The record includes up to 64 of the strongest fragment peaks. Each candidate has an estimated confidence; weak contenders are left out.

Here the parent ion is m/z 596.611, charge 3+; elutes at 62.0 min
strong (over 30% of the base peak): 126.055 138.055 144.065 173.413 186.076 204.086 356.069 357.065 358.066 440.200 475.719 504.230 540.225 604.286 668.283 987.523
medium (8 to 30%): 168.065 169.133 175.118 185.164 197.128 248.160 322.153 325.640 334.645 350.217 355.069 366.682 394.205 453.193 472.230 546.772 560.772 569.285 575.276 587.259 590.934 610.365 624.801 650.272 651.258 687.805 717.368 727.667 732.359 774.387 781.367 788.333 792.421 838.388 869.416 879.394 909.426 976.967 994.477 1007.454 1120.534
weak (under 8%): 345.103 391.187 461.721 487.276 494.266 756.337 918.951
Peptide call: VLHHMGGM[Oxidation]AGLQSMM[Oxidation]R, probability 75%; or VLHHMGGM[Oxidation]AGLQSM[Oxidation]MR, probability 20%
Species: Homo sapiens
Explained peaks for the leading candidate: 175.118 is y(1); 322.153 is y(2); 453.193 is y(3); 540.225 is y(4); 668.283 is y(5); 334.645 is y(5)^2; 781.367 is y(6); 391.187 is y(6)^2; 838.388 is y(7); 909.426 is y(8); 788.333 is y(14)^2; 350.217 is b(3); 487.276 is b(4); 732.359 is b(7); 366.682 is b(7)^2; 879.394 is b(8); 440.200 is b(8)^2; 475.719 is b(9)^2; 1007.454 is b(10); 504.230 is b(10)^2; 1120.534 is b(11); 560.772 is b(11)^2; 624.801 is b(12)^2; 604.286 is y(5)-CH4SO; 650.272 is y(5)-H2O; 651.258 is y(5)-NH3; 325.640 is y(5)-H2O^2; 717.368 is y(6)-CH4SO; 774.387 is y(7)-CH4SO; 756.337 is y(14)-CH4SO^2; 185.164 is a(2); 575.276 is p-CH4SO^3; 590.934 is p-NH3^3

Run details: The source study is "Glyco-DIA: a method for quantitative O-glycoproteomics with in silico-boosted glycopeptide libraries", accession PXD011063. The sample material stems from Homo sapiens. Conditions of this sample: material: cells; extract: tryptic digest, VVA lectin enrichment (Tn glycopeptides). Protease for the digest: trypsin. Data were collected with HCD fragmentation on Orbitrap Fusion.